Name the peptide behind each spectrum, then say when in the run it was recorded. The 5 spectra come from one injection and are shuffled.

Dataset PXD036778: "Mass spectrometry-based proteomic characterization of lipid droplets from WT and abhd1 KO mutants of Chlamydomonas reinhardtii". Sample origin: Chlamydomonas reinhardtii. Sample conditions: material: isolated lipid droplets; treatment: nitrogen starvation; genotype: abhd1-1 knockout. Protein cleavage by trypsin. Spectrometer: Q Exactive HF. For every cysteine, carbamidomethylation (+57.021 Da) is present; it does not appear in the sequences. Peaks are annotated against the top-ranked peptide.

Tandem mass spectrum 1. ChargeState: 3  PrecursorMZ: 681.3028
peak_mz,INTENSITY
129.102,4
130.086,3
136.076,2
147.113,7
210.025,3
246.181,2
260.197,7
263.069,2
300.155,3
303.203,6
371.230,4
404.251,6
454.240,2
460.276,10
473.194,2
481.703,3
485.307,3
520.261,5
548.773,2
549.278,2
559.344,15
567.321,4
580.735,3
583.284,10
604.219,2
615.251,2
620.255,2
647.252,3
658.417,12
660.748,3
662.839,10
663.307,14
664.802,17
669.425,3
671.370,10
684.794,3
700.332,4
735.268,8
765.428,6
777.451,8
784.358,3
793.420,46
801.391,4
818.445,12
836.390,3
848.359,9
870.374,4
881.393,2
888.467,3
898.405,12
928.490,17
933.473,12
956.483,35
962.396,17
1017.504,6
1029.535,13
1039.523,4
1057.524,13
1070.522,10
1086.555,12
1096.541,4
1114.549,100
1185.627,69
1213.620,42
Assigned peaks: y1 +K (147.113); y2 +I (260.197); y4 +AE (460.276); y5 +V (559.344); y6 +V (658.417); y7 +C (818.445); y8 +D (933.473); b2 +M[Oxidation]D (263.069); b6 (735.268); b7 +L (848.359); b8 +N (962.396); b8 2+ (481.703); y1-H2O (129.102); y1-NH3 (130.086); y3-H2O (371.230); b7-CH4SO (784.358); b8-CH4SO (898.405); b8-NH3 2+ (473.194); b10-NH3 2+ (604.219)
Sequence: M[Oxidation]DNSRDLNM[Oxidation]DCVVAEIK
ID confidence: confident
Recorded at 59.7 min

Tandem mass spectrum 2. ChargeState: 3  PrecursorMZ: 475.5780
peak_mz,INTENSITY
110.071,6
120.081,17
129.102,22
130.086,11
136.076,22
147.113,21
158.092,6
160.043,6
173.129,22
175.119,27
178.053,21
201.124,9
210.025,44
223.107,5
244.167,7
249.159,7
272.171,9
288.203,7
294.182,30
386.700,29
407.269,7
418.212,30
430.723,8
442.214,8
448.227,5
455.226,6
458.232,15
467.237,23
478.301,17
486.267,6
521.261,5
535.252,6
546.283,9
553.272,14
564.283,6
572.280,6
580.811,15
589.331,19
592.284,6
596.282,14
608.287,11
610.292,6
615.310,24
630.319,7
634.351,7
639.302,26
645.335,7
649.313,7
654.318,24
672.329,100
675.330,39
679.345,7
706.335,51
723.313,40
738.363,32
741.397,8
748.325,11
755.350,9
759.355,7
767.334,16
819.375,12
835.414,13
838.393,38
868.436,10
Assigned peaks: y1 +K (147.113); y2 +F (294.182); y3 +L (407.269); y4 +A (478.301); b2 +TV (201.124); b4 +RE (486.267); b5 +E (615.310); b6 +G (672.329); b7 +M[Oxidation] (819.375); y1-H2O (129.102); y1-NH3 (130.086); y5-NH3 (589.331); b6-H2O (654.318); a2 (173.129); imm(F) (120.081)
Sequence: TVREEGM[Oxidation]QALFK
ID confidence: confident
Recorded at 38.4 min

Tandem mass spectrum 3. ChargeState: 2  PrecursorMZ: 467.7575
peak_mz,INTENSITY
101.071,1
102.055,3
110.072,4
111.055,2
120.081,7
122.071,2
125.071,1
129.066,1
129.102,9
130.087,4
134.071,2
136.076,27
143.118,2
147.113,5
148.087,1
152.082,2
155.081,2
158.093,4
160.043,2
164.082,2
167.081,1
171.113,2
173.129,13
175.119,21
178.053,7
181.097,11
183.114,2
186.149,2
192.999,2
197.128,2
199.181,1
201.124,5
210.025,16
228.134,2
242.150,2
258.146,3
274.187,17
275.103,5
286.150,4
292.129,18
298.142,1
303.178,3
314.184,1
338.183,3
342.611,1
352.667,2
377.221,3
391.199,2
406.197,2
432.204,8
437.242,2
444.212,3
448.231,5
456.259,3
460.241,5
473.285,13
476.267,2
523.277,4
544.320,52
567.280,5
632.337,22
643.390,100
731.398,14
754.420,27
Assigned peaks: y1 +R (175.119); y2 +Q (303.178); y4 +GL (473.285); y5 +A (544.320); y6 +V (643.390); b2 +YQ (292.129); b3 +V (391.199); b6 +AGL (632.337); y1-NH3 (158.093); y2-NH3 (286.150); y4-NH3 (456.259); y7-NH3 (754.420); b2-NH3 (275.103); internal AG (129.066); internal VA-CO (143.118); internal VA (171.113); internal QV (228.134); internal LQ (242.150); imm(Q) (101.071); imm(Y) (136.076)
Sequence: YQVAGLQR
ID confidence: confident
Recorded at 37.5 min

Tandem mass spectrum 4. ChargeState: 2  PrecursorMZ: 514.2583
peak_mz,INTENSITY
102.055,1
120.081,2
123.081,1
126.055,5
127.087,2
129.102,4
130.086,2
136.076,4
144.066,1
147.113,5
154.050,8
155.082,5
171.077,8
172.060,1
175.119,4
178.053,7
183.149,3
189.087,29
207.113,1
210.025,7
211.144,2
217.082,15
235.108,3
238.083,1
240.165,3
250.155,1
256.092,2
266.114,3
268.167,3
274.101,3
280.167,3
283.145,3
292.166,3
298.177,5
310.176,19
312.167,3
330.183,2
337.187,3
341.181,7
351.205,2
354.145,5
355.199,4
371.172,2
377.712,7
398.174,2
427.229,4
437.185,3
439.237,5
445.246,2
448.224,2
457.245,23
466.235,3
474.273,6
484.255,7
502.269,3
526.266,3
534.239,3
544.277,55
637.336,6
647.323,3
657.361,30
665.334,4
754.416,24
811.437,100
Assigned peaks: y1 +K (147.113); y2 +Y (310.176); y3 +F (457.245); y4 +S (544.277); y5 +L (657.361); y6 +P (754.416); y6 2+ (377.712); y7 +G (811.437); b2 +SE (217.082); b3 +G (274.101); y1-H2O (129.102); y1-NH3 (130.086); y2-H2O (292.166); y3-H2O (439.237); y4-H2O (526.266); b3-H2O (256.092); b5-H2O (466.235); a2 (189.087); internal GP-CO (127.087); internal GP (155.082); internal PL-CO (183.149); internal SF-CO (207.113); internal PL (211.144); internal SF (235.108); internal GPL (268.167); internal PLS-H2O (280.167); internal PLS (298.177); internal GPLS (355.199); internal SFY (398.174); internal PLSF (445.246); imm(E) (102.055); imm(F) (120.081); imm(Y) (136.076)
Sequence: SEGPLSFYK
ID confidence: confident
Recorded at 73.3 min

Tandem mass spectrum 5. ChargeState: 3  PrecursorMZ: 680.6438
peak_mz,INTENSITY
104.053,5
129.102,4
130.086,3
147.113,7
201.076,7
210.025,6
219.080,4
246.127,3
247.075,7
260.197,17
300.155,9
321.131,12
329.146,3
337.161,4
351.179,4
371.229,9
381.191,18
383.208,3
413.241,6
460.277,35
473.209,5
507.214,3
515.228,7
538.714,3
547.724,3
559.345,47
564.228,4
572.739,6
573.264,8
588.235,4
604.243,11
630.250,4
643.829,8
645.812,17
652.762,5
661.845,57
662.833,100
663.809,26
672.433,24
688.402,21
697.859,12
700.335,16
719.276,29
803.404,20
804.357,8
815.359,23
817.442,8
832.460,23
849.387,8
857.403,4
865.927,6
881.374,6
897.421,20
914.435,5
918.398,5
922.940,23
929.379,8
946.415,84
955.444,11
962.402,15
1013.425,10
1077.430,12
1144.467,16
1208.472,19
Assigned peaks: y1 +K (147.113); y2 +I (260.197); y4 +AE (460.277); y5 +V (559.345); y6 +I (672.433); y7 +C (832.460); y15 2+ (897.421); b2 +MD (247.075); b5 +NSR (604.243); b6 +D (719.276); b8 +LN (946.415); b10 +M[Oxidation]D (1208.472); y1-H2O (129.102); y1-NH3 (130.086); y3-H2O (371.229); b8-NH3 (929.379); b9-NH3 2+ (538.714); b10-CH4SO (1144.467); a2 (219.080); internal VAE (300.155); internal IVAE (413.241); internal DNSR (473.209); imm(M) (104.053)
Sequence: MDNSRDLNM[Oxidation]DCIVAEIK
ID confidence: confident
Recorded at 75.8 min